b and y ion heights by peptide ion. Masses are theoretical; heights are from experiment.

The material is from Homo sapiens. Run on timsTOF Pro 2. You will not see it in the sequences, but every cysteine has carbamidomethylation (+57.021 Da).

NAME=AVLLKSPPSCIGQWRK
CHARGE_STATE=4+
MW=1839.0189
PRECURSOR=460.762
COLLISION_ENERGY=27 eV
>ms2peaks
474.248 / 0.432 y7²⁺, 489.293 / 0.364 y3, 517.764 / 0.476 y8²⁺, 566.290 / 0.556 y9²⁺, 612.408 / 0.524 b6, 614.816 / 1.000 y10²⁺,
617.352 / 0.448 y4, 658.332 / 0.396 y11²⁺, 674.373 / 0.364 y5, 676.374 / 0.432 b13²⁺, 722.380 / 0.596 y12²⁺, 787.457 / 0.384 y6,
947.488 / 0.168 y7, 1034.520 / 0.088 y8, 1131.573 / 0.148 y9

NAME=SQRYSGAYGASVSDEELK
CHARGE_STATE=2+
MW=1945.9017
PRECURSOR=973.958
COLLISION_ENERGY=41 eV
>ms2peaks
518.282 / 1.000 y4, 720.341 / 0.732 y6, 750.353 / 1.000 b7, 977.479 / 0.718 y9, 1034.500 / 0.831 y10, 1227.575 / 0.831 b12,
1325.622 / 0.761 y13, 1429.634 / 0.521 b14

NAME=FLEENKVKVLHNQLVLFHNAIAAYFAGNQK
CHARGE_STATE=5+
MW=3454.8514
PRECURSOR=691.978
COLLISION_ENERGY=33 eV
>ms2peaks
381.195 / 0.594 b6²⁺, 430.729 / 1.000 b7²⁺, 761.383 / 0.500 b6, 776.389 / 0.054 y14²⁺, 790.433 / 0.465 b13²⁺, 860.451 / 0.431 b7,
896.509 / 0.248 b15²⁺, 939.007 / 0.599 y17²⁺, 988.546 / 0.317 b8

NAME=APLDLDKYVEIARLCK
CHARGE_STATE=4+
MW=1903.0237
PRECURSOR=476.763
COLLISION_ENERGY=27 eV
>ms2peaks
380.729 / 0.636 y6²⁺, 445.250 / 1.000 y7²⁺, 494.784 / 0.560 y8²⁺, 576.316 / 0.380 y9²⁺, 576.329 / 0.201 y4, 640.363 / 0.571 y10²⁺,
647.366 / 0.777 y5, 697.877 / 0.696 y11²⁺, 754.419 / 0.745 y12²⁺, 760.450 / 0.402 y6, 811.932 / 0.603 y13²⁺, 868.474 / 0.582 y14²⁺,
889.492 / 0.663 y7, 916.477 / 0.179 b8, 988.561 / 0.620 y8, 1151.624 / 0.440 y9

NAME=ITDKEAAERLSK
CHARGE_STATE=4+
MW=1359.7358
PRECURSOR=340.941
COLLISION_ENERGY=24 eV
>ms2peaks
387.727 / 0.522 y7²⁺, 632.373 / 0.989 y5, 703.410 / 0.889 y6, 774.447 / 0.289 y7, 903.489 / 1.000 y8

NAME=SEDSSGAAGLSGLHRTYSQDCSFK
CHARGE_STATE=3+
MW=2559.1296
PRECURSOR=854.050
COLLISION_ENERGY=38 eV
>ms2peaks
419.141 / 0.601 b4, 705.269 / 0.444 b8, 899.931 / 0.882 y15²⁺, 928.441 / 0.660 y16²⁺, 963.960 / 0.549 y17²⁺, 999.479 / 0.556 y18²⁺,
1010.454 / 0.836 b20²⁺, 1027.989 / 1.000 y19²⁺, 1071.505 / 0.660 y20²⁺, 1115.021 / 0.438 y21²⁺, 1172.535 / 0.471 y22²⁺, 1269.571 / 0.242 b14

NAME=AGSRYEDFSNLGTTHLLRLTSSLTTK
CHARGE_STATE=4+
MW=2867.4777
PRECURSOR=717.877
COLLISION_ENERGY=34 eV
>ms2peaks
248.160 / 0.102 y2, 318.682 / 0.149 y6²⁺, 372.199 / 0.086 b4, 390.170 / 0.184 b7²⁺, 462.292 / 0.090 y4, 463.704 / 0.227 b8²⁺,
507.220 / 0.157 b9²⁺, 535.262 / 0.057 b5, 549.324 / 0.087 y5, 564.241 / 0.239 b10²⁺, 616.882 / 0.092 y11²⁺, 620.783 / 0.104 b11²⁺,
636.356 / 0.099 y6, 664.305 / 0.080 b6, 685.412 / 0.206 y12²⁺, 735.936 / 0.318 y13²⁺, 737.404 / 0.068 y7, 779.332 / 0.512 b7,
786.459 / 0.276 y14²⁺, 814.970 / 1.000 y15²⁺, 818.871 / 0.120 b15²⁺, 850.488 / 0.057 y8, 871.512 / 0.396 y16²⁺, 875.413 / 0.094 b16²⁺,
926.400 / 0.328 b8, 928.534 / 0.184 y17²⁺, 972.050 / 0.187 y18²⁺, 1006.589 / 0.081 y9, 1013.432 / 0.120 b9, 1045.584 / 0.071 y19²⁺,
1066.548 / 0.077 b19²⁺, 1103.097 / 0.098 y20²⁺, 1119.673 / 0.059 y10, 1127.475 / 0.216 b10, 1204.104 / 0.092 b22²⁺, 1232.757 / 0.056 y11,
1240.559 / 0.083 b11, 1260.646 / 0.131 b23²⁺, 1297.581 / 0.091 b12

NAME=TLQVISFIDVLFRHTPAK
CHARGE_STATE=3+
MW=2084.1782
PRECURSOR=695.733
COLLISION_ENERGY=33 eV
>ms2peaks
315.203 / 0.436 y3, 343.198 / 0.277 b3, 355.209 / 0.117 y6²⁺, 442.266 / 0.441 b4, 534.819 / 0.436 y9²⁺, 555.350 / 0.564 b5,
592.333 / 0.830 y10²⁺, 765.925 / 1.000 y13²⁺, 766.945 / 0.575 b13²⁺, 822.467 / 0.564 y14²⁺, 856.479 / 0.282 y7, 872.001 / 0.947 y15²⁺,
902.535 / 0.351 b8, 936.031 / 0.606 y16²⁺, 969.563 / 0.532 y8, 1068.631 / 0.447 y9, 1530.843 / 0.223 y13

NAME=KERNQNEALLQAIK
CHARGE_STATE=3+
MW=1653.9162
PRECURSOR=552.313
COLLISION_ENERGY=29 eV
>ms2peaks
260.197 / 0.958 y2, 328.677 / 1.000 b5²⁺, 331.234 / 0.448 y3, 450.220 / 0.993 b7²⁺, 485.739 / 0.713 b8²⁺, 528.289 / 0.644 b4,
542.281 / 0.623 b9²⁺, 572.377 / 0.434 y5, 662.852 / 0.853 b11²⁺, 685.461 / 0.455 y6, 756.498 / 0.329 y7, 770.390 / 0.490 b6,
885.540 / 0.315 y8, 899.433 / 0.587 b7, 970.470 / 0.909 b8, 1196.638 / 0.364 b10

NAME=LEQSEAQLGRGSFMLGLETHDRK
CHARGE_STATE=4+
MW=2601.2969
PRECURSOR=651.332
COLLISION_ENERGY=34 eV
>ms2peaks
243.134 / 0.865 b2, 303.214 / 0.568 y2, 371.193 / 0.651 b3, 418.241 / 0.609 y3, 449.741 / 1.000 y7²⁺, 478.251 / 0.787 y8²⁺,
534.793 / 0.672 y9²⁺, 555.300 / 0.427 y4, 600.314 / 0.281 y10²⁺, 656.347 / 0.713 y5, 745.875 / 0.224 y13²⁺, 785.390 / 0.641 y6,
786.363 / 0.057 b7, 824.412 / 0.662 b15²⁺, 852.436 / 0.302 y15²⁺, 852.922 / 0.359 b16²⁺, 898.474 / 0.542 y7, 908.978 / 0.583 y16²⁺,
909.464 / 0.479 b17²⁺, 955.496 / 0.120 y8, 956.468 / 0.417 b9, 973.007 / 0.422 y17²⁺, 1008.526 / 0.688 y18²⁺, 1068.580 / 0.125 y9,
1073.047 / 0.531 y19²⁺, 1116.563 / 0.401 y20²⁺, 1199.620 / 0.365 y10, 1256.623 / 0.349 b12